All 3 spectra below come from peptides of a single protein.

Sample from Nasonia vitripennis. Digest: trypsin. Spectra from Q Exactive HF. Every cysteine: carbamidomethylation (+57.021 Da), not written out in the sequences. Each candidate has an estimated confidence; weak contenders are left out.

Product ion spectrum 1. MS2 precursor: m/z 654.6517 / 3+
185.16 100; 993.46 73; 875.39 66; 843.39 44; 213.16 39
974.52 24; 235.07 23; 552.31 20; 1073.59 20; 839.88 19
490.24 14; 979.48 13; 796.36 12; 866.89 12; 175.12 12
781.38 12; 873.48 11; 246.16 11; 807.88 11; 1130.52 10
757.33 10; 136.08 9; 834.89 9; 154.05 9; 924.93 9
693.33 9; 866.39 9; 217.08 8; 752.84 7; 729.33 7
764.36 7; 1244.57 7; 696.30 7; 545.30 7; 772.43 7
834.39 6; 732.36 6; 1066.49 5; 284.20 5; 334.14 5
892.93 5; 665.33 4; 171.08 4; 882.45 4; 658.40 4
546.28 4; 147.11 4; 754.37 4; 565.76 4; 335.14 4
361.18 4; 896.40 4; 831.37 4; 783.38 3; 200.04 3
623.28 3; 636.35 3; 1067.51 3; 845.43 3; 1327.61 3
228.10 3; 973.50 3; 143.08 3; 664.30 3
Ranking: {"LVASSLM[Oxidation]NHPDNDYLTR": "high, 99%"}
Labelled peaks:
185.16 100 a2; 993.46 73 y8; 875.39 66 y15(2+); 843.39 44 y15-CH4SO(2+); 213.16 39 b2
974.52 24 ?; 235.07 23 ?; 552.31 20 y4; 1073.59 20 ?; 839.88 19 y14(2+)
490.24 14 ?; 979.48 13 ?; 796.36 12 y13(2+); 866.89 12 y15-NH3(2+); 175.12 12 y1
781.38 12 y6; 873.48 11 ?; 246.16 11 ?; 807.88 11 y14-CH4SO(2+); 1130.52 10 y9
757.33 10 ?; 136.08 9 immonium Y; 834.89 9 b15-H2O(2+); 154.05 9 ?; 924.93 9 y16(2+)
693.33 9 ?; 866.39 9 y15-H2O(2+); 217.08 8 ?; 752.84 7 y12(2+); 729.33 7 ?
764.36 7 y6-NH3; 1244.57 7 y10; 696.30 7 y11(2+); 545.30 7 ?; 772.43 7 ?
834.39 6 ?; 732.36 6 ?; 1066.49 5 ?; 284.20 5 b3; 334.14 5 ?
892.93 5 y16-CH4SO(2+); 665.33 4 ?; 171.08 4 ?; 882.45 4 ?; 658.40 4 ?
546.28 4 ?; 147.11 4 ?; 754.37 4 ?; 565.76 4 y9(2+); 335.14 4 ?
361.18 4 ?; 896.40 4 y7; 831.37 4 y14-NH3(2+); 783.38 3 ?; 200.04 3 ?
623.28 3 ?; 636.35 3 ?; 1067.51 3 ?; 845.43 3 ?; 1327.61 3 y11-CH4SO
228.10 3 ?; 973.50 3 ?; 143.08 3 ?; 664.30 3 y11-CH4SO(2+)

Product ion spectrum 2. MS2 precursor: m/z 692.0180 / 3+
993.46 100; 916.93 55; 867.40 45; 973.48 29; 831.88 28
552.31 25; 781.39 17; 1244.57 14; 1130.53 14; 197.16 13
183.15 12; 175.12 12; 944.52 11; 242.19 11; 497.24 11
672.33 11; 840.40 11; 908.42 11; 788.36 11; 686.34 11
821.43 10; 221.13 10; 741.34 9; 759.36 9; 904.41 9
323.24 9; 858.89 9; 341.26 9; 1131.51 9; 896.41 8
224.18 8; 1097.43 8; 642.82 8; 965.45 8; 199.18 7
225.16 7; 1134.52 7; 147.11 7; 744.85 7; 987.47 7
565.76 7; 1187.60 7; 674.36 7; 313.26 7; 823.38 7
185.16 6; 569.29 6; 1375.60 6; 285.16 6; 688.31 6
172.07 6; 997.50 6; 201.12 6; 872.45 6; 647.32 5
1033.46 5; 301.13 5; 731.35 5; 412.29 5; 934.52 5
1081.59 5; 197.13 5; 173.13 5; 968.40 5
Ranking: {"KLVASSLMNHPDNDYLTR": "high, 99%"}
Labelled peaks:
993.46 100 y8; 916.93 55 y16(2+); 867.40 45 y15(2+); 973.48 29 y17(2+); 831.88 28 y14(2+)
552.31 25 y4; 781.39 17 y6; 1244.57 14 y10; 1130.53 14 y9; 197.16 13 ?
183.15 12 ?; 175.12 12 y1; 944.52 11 b9; 242.19 11 b2; 497.24 11 y8(2+)
672.33 11 ?; 840.40 11 ?; 908.42 11 y16-NH3(2+); 788.36 11 y13(2+); 686.34 11 precursor-NH3(3+)
821.43 10 ?; 221.13 10 ?; 741.34 9 ?; 759.36 9 ?; 904.41 9 ?
323.24 9 b3-H2O; 858.89 9 y15-NH3(2+); 341.26 9 b3; 1131.51 9 ?; 896.41 8 y7
224.18 8 b2-H2O; 1097.43 8 ?; 642.82 8 ?; 965.45 8 ?; 199.18 7 ?
225.16 7 b2-NH3; 1134.52 7 ?; 147.11 7 ?; 744.85 7 y12(2+); 987.47 7 ?
565.76 7 y9(2+); 1187.60 7 ?; 674.36 7 ?; 313.26 7 a3; 823.38 7 ?
185.16 6 ?; 569.29 6 ?; 1375.60 6 y11; 285.16 6 ?; 688.31 6 y11(2+)
172.07 6 ?; 997.50 6 ?; 201.12 6 internal SL; 872.45 6 ?; 647.32 5 ?
1033.46 5 ?; 301.13 5 ?; 731.35 5 ?; 412.29 5 b4; 934.52 5 ?
1081.59 5 b10; 197.13 5 ?; 173.13 5 internal SL-CO; 968.40 5 ?

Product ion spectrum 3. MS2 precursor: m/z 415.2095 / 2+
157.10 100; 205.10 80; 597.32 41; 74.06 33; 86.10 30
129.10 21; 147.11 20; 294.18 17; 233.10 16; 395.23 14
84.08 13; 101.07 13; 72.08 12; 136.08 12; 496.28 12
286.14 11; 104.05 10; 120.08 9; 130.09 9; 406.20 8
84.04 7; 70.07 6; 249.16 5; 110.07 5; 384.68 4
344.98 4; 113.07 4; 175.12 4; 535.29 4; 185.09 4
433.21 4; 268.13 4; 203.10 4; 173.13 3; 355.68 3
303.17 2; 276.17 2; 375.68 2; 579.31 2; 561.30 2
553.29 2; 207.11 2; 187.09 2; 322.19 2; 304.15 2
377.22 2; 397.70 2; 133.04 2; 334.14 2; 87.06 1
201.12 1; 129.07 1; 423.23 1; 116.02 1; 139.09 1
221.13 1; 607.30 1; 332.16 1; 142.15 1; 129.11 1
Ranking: {"TMTTTFK": "high, 99%"}
Labelled peaks:
157.10 100 ?; 205.10 80 a2; 597.32 41 y5; 74.06 33 a1; 86.10 30 ?
129.10 21 y1-H2O; 147.11 20 y1; 294.18 17 y2; 233.10 16 b2; 395.23 14 y3
84.08 13 immonium K-NH3; 101.07 13 ?; 72.08 12 ?; 136.08 12 ?; 496.28 12 y4
286.14 11 internal TTT-H2O; 104.05 10 immonium M; 120.08 9 immonium F; 130.09 9 y1-NH3; 406.20 8 precursor-H2O(2+)
84.04 7 ?; 70.07 6 ?; 249.16 5 ?; 110.07 5 ?; 384.68 4 ?
344.98 4 ?; 113.07 4 ?; 175.12 4 ?; 535.29 4 ?; 185.09 4 internal TT-H2O
433.21 4 ?; 268.13 4 ?; 203.10 4 internal TT; 173.13 3 ?; 355.68 3 y6-H2O(2+)
303.17 2 ?; 276.17 2 y2-H2O; 375.68 2 ?; 579.31 2 y5-H2O; 561.30 2 ?
553.29 2 ?; 207.11 2 ?; 187.09 2 ?; 322.19 2 ?; 304.15 2 internal TTT
377.22 2 y3-H2O; 397.70 2 ?; 133.04 2 ?; 334.14 2 b3; 87.06 1 ?
201.12 1 ?; 129.07 1 ?; 423.23 1 ?; 116.02 1 ?; 139.09 1 ?
221.13 1 ?; 607.30 1 ?; 332.16 1 ?; 142.15 1 ?; 129.11 1 ?

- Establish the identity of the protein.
  Uncharacterized protein (100118159, A0A7M7G394).

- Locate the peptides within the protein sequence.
  KLVASSLMNHPDNDYLTR (284-301), LVASSLMNHPDNDYLTR (285-301), TMTTTFK (302-308).

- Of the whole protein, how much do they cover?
  The sequence coverage is 25 of 408 residues, equal to 6%.